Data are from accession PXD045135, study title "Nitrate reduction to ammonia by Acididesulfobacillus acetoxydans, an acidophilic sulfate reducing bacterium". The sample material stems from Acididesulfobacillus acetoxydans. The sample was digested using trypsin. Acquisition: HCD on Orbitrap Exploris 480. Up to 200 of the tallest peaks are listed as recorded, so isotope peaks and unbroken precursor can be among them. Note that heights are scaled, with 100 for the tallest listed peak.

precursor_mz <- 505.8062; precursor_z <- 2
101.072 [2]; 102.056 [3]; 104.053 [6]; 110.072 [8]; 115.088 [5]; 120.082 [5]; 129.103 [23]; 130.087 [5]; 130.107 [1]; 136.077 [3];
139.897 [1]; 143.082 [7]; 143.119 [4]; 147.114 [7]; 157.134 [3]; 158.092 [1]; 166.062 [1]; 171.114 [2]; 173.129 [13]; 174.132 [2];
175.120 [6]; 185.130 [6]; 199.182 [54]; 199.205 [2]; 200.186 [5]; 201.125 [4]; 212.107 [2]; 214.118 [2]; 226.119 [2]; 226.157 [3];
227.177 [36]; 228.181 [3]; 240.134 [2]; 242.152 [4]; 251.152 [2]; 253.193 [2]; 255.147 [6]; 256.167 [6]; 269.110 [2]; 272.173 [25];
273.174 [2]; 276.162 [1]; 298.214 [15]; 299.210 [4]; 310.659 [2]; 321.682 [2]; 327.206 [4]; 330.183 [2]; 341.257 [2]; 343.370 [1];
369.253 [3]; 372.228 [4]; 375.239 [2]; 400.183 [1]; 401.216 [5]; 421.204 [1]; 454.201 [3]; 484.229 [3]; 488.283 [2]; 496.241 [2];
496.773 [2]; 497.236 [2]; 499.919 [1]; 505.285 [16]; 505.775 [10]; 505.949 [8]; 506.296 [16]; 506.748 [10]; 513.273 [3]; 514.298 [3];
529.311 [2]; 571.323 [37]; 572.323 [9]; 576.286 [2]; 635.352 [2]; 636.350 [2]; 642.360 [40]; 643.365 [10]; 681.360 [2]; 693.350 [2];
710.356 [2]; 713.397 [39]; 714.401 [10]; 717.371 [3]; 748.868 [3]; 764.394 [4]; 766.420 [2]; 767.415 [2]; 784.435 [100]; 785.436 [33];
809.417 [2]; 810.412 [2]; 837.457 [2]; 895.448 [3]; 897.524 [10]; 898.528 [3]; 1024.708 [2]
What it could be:
1. LLAAAGIEPR (prob. 99%)
Modified residues: none
Theoretical neutral mass: 1009.5920 Da
Precursor error: +5.8 ppm
Explained intensity: 69%
Bond coverage: 9 of 9
Protein match: 4Fe-4S ferredoxin, iron-sulfur binding domain protein (DEACI_1576, A0A8S0VWI9)
Neutral mass: 1009.598 Da
Explained peaks: immonium E 102.056, internal-AA-CO 115.088, internal-AA 143.082, internal-GI-CO 143.119, internal-LA-CO 157.134, y1-NH3 158.092, internal-GI 171.114, y1 175.120, internal-LA 185.130, a2 199.182, a2 isotope 200.186, internal-AAA 214.118, b2 227.177, b2 isotope 228.181, internal-AGI 242.152, y2-NH3 255.147, internal-LAA 256.167, y2 272.173, y2 isotope 273.174, b3 298.214, y6^2 321.682, internal-LAAA 327.206, a4 341.257, b4 369.253, y3 401.216, y4 514.298, y5 571.323, y5 isotope 572.323, y6 642.360, y6 isotope 643.365, y7 713.397, y7 isotope 714.401, y8-H2O 766.420, y8-NH3 767.415, y8 784.435, y8 isotope 785.436, y9 897.524, y9 isotope 898.528